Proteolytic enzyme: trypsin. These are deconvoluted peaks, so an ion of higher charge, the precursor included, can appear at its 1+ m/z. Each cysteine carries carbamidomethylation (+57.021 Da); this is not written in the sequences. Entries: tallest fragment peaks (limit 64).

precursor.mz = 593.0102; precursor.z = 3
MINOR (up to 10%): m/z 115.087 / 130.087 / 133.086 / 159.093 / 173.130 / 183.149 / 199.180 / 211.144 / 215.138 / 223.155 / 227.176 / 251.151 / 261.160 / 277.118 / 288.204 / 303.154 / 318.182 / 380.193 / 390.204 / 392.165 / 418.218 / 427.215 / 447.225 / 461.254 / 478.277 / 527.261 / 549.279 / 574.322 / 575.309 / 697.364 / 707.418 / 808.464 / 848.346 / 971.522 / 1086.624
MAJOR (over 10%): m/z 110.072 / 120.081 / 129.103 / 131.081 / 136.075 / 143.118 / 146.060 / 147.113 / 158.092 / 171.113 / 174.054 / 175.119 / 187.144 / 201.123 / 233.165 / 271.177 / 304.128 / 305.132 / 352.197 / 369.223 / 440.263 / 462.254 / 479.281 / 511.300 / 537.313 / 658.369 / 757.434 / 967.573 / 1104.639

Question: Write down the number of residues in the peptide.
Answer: Residue count: 16.

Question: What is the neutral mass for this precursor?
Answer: The value is 1776.009 Da, the product of (m/z − 1.00728) and 3.

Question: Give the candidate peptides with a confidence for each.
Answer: LGLFELHPLVFAAPPR
Est. probability: 99%
Other candidates: n/a

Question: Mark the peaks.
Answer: 110.072 (H immonium) | 120.081 (F immonium) | 143.118 (a2) | 158.092 (y1-NH3) | 171.113 (b2) | 175.119 (y1) | 183.149 (int. PL-CO) | 211.144 (int. PL) | 223.155 (int. LH-CO) | 233.165 (int. LF-CO) | 251.151 (int. LH) | 261.160 (int. LF) | 277.118 (int. FE) | 318.182 (int. GLF) | 352.197 (y3-NH3) | 369.223 (y3) | 380.193 (int. ELH) | 390.204 (int. LFE) | 440.263 (y4) | 447.225 (int. GLFE) | 511.300 (y5) | 527.261 (int. FELH) | 658.369 (y6) | 757.434 (y7) | 967.573 (y9) | 1104.639 (y10)

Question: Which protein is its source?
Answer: Large ribosomal subunit protein uL4m (LOC118265283, A0A9R0CYQ0, Spodoptera frugiperda), residues 70 to 85 (other genes whose proteins hold it: 1).

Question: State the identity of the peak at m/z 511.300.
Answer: The annotation at m/z 511.300 is y5, which stands for the last 5 residues (AAPPR), charge 1+.

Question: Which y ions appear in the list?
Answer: y1, y3, y4, y5, y6, y7, y9 and y10.

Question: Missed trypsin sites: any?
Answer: None.